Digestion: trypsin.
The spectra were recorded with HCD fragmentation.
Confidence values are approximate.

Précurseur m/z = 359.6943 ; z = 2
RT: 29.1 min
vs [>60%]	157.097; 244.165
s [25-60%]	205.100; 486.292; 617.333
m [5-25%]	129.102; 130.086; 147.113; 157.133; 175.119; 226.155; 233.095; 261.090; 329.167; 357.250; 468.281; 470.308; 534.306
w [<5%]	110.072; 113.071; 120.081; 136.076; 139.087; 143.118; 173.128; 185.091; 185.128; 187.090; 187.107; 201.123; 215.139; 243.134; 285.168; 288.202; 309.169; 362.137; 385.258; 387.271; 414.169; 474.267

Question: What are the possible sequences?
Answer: TMELPK
Posterior probability: 90%
Alternative assignments: TMEIPK, 10%

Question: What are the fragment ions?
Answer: 147.113 (y1) | 244.165 (y2) | 357.250 (y3) | 486.292 (y4) | 617.333 (y5) | 309.169 (y5²⁺) | 233.095 (b2) | 362.137 (b3) | 129.102 (y1-H2O) | 130.086 (y1-NH3) | 226.155 (y2-H2O) | 468.281 (y4-H2O) | 205.100 (a2) | 215.139 (internal EL-CO) | 243.134 (internal EL) | 261.090 (internal ME)

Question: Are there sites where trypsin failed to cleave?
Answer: Zero.

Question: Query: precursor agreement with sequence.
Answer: Error +1.3 ppm vs. calculated m/z 359.6938.

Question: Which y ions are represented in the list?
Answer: y1, y2, y3, y4 and y5.

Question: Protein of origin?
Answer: Methyl-CpG-binding domain protein 2 (MBD2, Q9UBB5), residues 302 to 307; the same sequence is also encoded elsewhere (other genes: 1).